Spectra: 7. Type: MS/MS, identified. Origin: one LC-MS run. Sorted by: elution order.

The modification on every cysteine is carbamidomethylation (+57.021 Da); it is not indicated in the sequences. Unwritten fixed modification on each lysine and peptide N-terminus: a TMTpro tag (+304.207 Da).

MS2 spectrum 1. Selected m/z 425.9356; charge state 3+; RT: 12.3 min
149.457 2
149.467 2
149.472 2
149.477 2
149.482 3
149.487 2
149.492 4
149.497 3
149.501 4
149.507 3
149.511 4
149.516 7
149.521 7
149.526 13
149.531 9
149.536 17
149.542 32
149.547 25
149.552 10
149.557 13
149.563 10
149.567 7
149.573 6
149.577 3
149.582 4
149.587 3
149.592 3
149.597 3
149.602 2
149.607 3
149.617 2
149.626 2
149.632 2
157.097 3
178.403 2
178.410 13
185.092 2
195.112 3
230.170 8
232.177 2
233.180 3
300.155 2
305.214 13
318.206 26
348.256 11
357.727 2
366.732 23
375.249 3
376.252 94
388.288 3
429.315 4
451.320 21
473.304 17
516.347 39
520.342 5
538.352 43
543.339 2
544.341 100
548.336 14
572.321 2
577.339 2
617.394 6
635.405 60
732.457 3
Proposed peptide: APAPPSK, high, 99%
Modified residues: only the fixed ones
Molecular formula: C46[13C]14H100N10[15N]4O15
Monoisotopic mass: 1274.7844 Da
Intensity explained: 63%
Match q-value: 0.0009
Order not shown by the fragments: none
Assigned peaks:
157.097  internal-PS-CO
185.092  internal-PS
195.112  internal-PP
305.214  whole tag
318.206  y3^2
348.256  a1
357.727  y4-H2O^2
366.732  y4^2
376.252  b1
451.320  y1
473.304  b2
516.347  a3
520.342  y2-H2O
538.352  y2
544.341  b3
617.394  y3-H2O
635.405  y3
732.457  y4

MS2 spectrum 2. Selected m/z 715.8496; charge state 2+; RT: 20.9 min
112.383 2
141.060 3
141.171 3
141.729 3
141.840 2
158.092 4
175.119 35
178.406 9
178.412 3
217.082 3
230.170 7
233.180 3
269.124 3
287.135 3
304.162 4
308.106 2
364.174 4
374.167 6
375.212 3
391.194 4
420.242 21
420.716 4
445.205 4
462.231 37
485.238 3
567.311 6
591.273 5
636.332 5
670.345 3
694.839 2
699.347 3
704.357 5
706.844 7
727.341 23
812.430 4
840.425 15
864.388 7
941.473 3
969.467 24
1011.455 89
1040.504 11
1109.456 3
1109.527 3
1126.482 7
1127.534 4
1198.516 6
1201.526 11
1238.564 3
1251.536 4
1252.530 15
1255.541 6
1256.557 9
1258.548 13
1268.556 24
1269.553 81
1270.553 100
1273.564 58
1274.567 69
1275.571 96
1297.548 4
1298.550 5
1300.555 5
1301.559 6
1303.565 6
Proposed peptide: DFCIEASER, high, 99%
Modified residues: only the fixed ones
Molecular formula: C54[13C]7H96N14[15N]2O21S
Monoisotopic mass: 1429.6832 Da
Intensity explained: 36%
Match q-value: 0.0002
Order not shown by the fragments: none
Assigned peaks:
158.092  y1-NH3
175.119  y1
287.135  y2-NH3
304.162  y2
374.167  y3-NH3
391.194  y3
420.242  b1
445.205  y4-NH3
462.231  y4
567.311  b2
591.273  y5
699.347  a3
704.357  y6
706.844  precursor-H2O^2
727.341  b3
812.430  a4
840.425  b4
864.388  y7
941.473  a5
969.467  b5
1011.455  y8
1040.504  b6
1109.527  b7-H2O
1127.534  b7
1238.564  b8-H2O

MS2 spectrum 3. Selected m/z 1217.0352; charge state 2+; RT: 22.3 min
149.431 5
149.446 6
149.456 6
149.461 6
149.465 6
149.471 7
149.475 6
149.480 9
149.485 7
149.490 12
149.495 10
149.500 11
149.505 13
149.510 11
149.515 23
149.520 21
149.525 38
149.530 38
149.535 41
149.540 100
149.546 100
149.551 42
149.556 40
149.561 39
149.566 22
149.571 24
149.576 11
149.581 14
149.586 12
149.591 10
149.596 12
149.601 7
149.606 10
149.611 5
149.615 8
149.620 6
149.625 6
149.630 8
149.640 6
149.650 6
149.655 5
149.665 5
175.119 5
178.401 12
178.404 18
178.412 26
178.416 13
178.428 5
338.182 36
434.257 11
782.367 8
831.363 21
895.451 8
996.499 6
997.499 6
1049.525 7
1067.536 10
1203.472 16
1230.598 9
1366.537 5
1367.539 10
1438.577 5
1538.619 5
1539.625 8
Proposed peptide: ESCTITAYPCDSYQDYR, fairly high, 90%
Modified residues: only the fixed ones
Molecular formula: C97[13C]7H154N24[15N]2O37S2
Monoisotopic mass: 2432.0585 Da
Intensity explained: 16%
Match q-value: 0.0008
Order not shown by the fragments: S2-T4, P9-D11, S12-D15
Assigned peaks:
175.119  y1
338.182  y2
434.257  b1
782.367  b4
831.363  y6
895.451  b5
996.499  b6
997.499  b6 M+1
1049.525  b7-H2O
1067.536  b7
1203.472  y9
1230.598  b8
1366.537  y10
1538.619  y12
1539.625  y12 M+1

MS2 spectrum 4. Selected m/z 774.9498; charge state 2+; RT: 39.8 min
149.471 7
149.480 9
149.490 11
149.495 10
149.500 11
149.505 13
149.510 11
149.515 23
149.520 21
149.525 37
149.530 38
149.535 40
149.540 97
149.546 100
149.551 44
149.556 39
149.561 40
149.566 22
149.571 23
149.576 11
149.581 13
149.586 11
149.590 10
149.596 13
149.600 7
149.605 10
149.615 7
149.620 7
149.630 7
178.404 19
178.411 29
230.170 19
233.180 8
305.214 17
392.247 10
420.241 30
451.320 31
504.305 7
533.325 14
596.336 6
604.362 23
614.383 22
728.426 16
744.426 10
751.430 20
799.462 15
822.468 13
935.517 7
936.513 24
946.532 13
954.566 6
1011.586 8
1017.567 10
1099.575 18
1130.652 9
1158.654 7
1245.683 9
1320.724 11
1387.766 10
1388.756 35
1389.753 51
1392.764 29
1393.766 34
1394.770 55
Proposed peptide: SFGPIEYK, fairly high, 90%
Modified residues: only the fixed ones
Molecular formula: C61[13C]14H115N11[15N]4O19
Monoisotopic mass: 1547.8845 Da
Intensity explained: 9%
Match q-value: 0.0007
Order not shown by the fragments: F2-G3, P4-E6
Assigned peaks:
305.214  whole tag
392.247  b1
420.241  y4-NH3^2
451.320  y1
596.336  b3
614.383  y2
935.517  b6

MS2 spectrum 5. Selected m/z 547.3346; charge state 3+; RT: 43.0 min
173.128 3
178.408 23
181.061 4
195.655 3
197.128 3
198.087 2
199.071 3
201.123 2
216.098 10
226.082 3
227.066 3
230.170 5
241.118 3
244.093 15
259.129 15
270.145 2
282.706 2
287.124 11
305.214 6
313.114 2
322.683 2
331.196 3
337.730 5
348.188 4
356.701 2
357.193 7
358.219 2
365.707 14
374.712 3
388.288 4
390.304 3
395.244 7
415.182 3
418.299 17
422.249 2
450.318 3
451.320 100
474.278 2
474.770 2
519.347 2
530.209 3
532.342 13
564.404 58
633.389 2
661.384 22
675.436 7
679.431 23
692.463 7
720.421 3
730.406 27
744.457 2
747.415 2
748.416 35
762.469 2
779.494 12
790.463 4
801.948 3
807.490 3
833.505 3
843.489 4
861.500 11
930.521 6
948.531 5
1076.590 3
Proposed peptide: INESLSQLK, high, 99%
Modified residues: only the fixed ones
Molecular formula: C60[13C]14H128N14[15N]4O22
Monoisotopic mass: 1638.9802 Da
Intensity explained: 67%
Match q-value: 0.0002
Order not shown by the fragments: none
Assigned peaks:
173.128  internal-SL-CO
198.087  internal-SQ-H2O
201.123  internal-SL
216.098  internal-SQ
226.082  internal-NE-H2O
244.093  internal-NE
282.706  y2^2
305.214  whole tag
390.304  a1
418.299  b1
451.320  y1
532.342  b2
564.404  y2
633.389  a3
661.384  b3
675.436  y3-NH3
692.463  y3
720.421  a4
730.406  b4-H2O
748.416  b4
762.469  y4-NH3
779.494  y4
833.505  a5
843.489  b5-H2O
861.500  b5
930.521  b6-H2O
948.531  b6
1076.590  b7

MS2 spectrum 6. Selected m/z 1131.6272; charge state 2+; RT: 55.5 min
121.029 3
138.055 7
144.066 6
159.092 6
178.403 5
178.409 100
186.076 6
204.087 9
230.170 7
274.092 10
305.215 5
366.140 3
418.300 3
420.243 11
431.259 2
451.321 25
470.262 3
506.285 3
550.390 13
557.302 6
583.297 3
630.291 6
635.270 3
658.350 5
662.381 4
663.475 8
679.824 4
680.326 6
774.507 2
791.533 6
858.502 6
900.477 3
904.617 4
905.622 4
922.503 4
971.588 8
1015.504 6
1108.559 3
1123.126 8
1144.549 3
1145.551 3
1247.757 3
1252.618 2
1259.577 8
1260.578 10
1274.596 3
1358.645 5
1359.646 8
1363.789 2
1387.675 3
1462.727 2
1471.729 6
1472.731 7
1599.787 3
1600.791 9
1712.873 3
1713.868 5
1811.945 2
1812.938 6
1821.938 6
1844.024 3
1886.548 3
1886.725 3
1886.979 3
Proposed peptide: DHTLEDEDVIQIVK, high, 99%
Modified residues: only the fixed ones
Molecular formula: C87[13C]14H166N20[15N]4O33
Monoisotopic mass: 2261.2400 Da
Intensity explained: 43%
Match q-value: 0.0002
Order not shown by the fragments: L4-E5
Assigned peaks:
305.215  whole tag
420.243  b1
451.321  y1
550.390  y2
557.302  b2
630.291  b8^2
658.350  b3
663.475  y3
679.824  b9^2
680.326  b9^2 M+1
774.507  y4-NH3
791.533  y4
900.477  b5
904.617  y5
905.622  y5 M+1
1015.504  b6
1123.126  precursor-NH3^2
1144.549  b7
1145.551  b7 M+1
1247.757  y8
1259.577  b8
1260.578  b8 M+1
1358.645  b9
1359.646  b9 M+1
1471.729  b10
1472.731  b10 M+1
1599.787  b11
1712.873  b12
1713.868  b12 M+1
1811.945  b13

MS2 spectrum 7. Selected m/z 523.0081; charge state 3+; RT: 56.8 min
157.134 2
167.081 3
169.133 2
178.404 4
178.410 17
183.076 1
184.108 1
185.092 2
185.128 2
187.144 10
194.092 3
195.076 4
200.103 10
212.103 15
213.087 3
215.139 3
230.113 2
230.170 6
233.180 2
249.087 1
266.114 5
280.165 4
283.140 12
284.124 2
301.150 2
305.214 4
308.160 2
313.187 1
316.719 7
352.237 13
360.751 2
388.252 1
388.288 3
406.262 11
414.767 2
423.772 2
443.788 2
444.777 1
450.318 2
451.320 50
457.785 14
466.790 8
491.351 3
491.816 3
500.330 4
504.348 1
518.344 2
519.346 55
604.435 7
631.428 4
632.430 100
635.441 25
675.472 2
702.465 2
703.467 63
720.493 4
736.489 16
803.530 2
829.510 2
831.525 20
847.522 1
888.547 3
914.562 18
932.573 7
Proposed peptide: TLLAQTLAK, high, 99%
Modified residues: only the fixed ones
Molecular formula: C59[13C]14H129N13[15N]4O19
Monoisotopic mass: 1566.0002 Da
Intensity explained: 76%
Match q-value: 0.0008
Order not shown by the fragments: L7-A8
Assigned peaks:
157.134  internal-LA-CO
185.128  internal-LA
187.144  internal-TL-CO
200.103  internal-AQ
212.103  internal-QT-H2O
215.139  internal-TL
230.113  internal-QT
283.140  internal-AQT-H2O
301.150  internal-AQT
305.214  whole tag
313.187  internal-LAQ
406.262  b1
423.772  y5-H2O^2
451.320  y1
491.351  a2
504.348  y2-H2O
519.346  b2
604.435  a3
632.430  b3
635.441  y3
675.472  a4
703.467  b4
736.489  y4
803.530  a5
831.525  b5
847.522  y5-NH3
914.562  b6-H2O
932.573  b6

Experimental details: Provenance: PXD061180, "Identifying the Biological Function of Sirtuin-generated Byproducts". Origin (species): Homo sapiens. Sample conditions: strain: HCT116; material: cell lysate; extract: soluble fraction after 48-58 °C heat gradient; multiplexed treatments: water control, O-acetyl-ADP-ribose, ADP-ribose, nicotinamide, NAD, AMP (1 mM each). Proteins were subjected to digestion with trypsin. Mass spectrometer Orbitrap Fusion Lumos, fragmentation HCD.